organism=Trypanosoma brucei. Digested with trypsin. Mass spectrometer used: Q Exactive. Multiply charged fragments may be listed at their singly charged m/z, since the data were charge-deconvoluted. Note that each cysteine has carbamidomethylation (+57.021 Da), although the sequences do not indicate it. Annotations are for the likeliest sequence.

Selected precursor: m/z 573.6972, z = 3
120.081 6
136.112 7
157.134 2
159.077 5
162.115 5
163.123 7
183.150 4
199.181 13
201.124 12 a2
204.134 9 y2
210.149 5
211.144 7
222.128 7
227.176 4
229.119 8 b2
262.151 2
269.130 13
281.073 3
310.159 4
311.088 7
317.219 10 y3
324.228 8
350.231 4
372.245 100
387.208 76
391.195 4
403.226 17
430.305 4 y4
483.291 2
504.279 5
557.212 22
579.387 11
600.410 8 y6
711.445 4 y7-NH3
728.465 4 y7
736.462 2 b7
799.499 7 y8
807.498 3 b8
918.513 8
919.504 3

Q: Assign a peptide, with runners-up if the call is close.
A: VEPLLLAALAQGIIIGK
Posterior probability: 0.99

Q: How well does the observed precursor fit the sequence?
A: The calculated m/z equals 573.6975; accordingly, the error equals -0.5 ppm.

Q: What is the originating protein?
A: Proteasome regulatory non-ATP-ase subunit 9 (Tb10.61.0600, Q387U2), residues 336 to 352.

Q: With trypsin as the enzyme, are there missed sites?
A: Missed sites: 0.